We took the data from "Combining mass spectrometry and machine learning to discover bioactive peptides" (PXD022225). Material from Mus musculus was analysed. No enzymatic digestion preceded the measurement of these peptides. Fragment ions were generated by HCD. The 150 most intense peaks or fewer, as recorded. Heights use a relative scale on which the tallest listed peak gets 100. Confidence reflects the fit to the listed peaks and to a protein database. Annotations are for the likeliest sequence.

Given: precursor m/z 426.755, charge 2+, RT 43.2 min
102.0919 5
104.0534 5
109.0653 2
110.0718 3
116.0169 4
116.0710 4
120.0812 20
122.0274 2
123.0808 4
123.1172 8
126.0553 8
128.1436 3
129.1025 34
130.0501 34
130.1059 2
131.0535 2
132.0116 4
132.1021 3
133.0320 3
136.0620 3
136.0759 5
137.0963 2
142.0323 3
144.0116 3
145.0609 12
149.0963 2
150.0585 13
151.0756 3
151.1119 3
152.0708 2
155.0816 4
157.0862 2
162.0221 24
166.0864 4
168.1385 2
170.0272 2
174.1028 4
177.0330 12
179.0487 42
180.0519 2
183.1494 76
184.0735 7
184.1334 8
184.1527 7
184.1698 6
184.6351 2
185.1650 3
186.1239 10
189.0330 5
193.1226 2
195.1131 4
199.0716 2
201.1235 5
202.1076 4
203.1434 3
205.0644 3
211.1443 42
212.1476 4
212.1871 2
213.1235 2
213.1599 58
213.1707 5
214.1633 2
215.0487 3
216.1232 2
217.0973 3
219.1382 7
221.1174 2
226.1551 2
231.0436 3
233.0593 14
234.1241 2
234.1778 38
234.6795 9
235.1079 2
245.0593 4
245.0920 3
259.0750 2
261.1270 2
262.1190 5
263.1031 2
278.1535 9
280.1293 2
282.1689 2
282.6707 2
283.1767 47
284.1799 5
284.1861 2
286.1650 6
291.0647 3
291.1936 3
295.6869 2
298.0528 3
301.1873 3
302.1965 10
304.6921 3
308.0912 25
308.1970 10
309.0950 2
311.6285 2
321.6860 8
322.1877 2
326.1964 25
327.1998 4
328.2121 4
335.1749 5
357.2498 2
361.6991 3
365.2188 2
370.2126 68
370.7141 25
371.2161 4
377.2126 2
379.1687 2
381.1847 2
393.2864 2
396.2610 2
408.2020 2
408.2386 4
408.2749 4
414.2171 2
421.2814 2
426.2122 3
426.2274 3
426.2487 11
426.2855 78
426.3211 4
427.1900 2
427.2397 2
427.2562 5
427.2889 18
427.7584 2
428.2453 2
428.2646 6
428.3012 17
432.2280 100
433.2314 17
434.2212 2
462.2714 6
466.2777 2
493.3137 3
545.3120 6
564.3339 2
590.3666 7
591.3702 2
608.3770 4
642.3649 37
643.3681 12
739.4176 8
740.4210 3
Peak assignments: y1 150.06, y2 278.15, y3 335.17, y4 432.23, y5 545.31, y6 642.36, y6^2 321.69, y7 739.42, y7^2 370.21, b2 211.14, b3 308.20, b4 421.28, y2-NH3 261.13, y4-H2O 414.22, y7-NH3^2 361.70, a2 183.15, a4 393.29, internal-PGK 283.18, internal-PLPG 365.22, internal-LPGK 396.26, internal-PPLPG 462.27, internal-PLPGK 493.31, internal-PPLPGK 590.37, immonium M 104.05, a2 isotope 184.15, b2 isotope 212.15, internal-PGK isotope 284.18, y6^2 isotope 322.19, y7^2 isotope 370.71, y7^2 2nd isotope 371.22, y4 isotope 433.23, internal-PPLPGK isotope 591.37, y6 isotope 643.37, y7 isotope 740.42
Candidates, best first: {"LPPLPGKM": "99%"}
Modifications: none | Molecular formula: C40H69N9O9S | Intensity explained: 41% | Cleavages seen: 7 of 7 | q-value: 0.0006 | Measured neutral mass: 851.495 Da